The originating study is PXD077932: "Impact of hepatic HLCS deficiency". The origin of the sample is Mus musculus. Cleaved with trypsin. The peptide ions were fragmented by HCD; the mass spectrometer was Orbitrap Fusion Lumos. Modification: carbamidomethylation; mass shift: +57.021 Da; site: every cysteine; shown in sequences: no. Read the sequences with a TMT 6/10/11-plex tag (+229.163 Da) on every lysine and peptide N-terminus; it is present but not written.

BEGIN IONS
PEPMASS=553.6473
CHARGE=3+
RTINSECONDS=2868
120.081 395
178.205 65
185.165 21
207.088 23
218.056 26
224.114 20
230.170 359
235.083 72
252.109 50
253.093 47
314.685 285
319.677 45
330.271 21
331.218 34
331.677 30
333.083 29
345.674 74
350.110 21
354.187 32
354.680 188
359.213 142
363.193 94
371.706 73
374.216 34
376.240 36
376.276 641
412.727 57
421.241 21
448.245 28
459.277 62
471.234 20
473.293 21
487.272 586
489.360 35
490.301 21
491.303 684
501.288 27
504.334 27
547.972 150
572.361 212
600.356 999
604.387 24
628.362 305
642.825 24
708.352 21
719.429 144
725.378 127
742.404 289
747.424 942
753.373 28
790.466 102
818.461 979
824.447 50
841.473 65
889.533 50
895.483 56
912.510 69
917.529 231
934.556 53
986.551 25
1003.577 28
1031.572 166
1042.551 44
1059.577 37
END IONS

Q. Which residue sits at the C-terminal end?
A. It is lysine (K).

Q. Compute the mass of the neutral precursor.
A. 1657.920 Da, which is the difference m/z − 1.00728 multiplied by 3.

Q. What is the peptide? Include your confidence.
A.
  EQLFAVNHDK, 99%

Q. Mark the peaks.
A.
376.276 → y1
491.303 → y2
628.362 → y3
314.685 → y3++
742.404 → y4
371.706 → y4++
841.473 → y5
421.241 → y5++
912.510 → y6
1059.577 → y7
359.213 → b1
487.272 → b2
600.356 → b3
747.424 → b4
818.461 → b5
917.529 → b6
1031.572 → b7
473.293 → y2-H2O
725.378 → y4-NH3
363.193 → y4-NH3++
824.447 → y5-NH3
412.727 → y5-NH3++
895.483 → y6-NH3
448.245 → y6-NH3++
1042.551 → y7-NH3
331.218 → a1
459.277 → a2
572.361 → a3
719.429 → a4
790.466 → a5
889.533 → a6
1003.577 → a7
547.972 → prec-NH3+++
224.114 → int. NH-CO
252.109 → int. NH
253.093 → int. HD
120.081 → imm. F
230.170 → cleaved tag

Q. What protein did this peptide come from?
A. Presequence protease, mitochondrial (Pitrm1, Q8K411), residues 990 to 999.

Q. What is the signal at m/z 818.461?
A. m/z 818.461, ion b5, the first 5 residues (EQLFA), charge 1+.

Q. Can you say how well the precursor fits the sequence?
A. Theoretical m/z 553.6471; mass error +0.4 ppm.

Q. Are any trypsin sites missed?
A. Zero missed sites.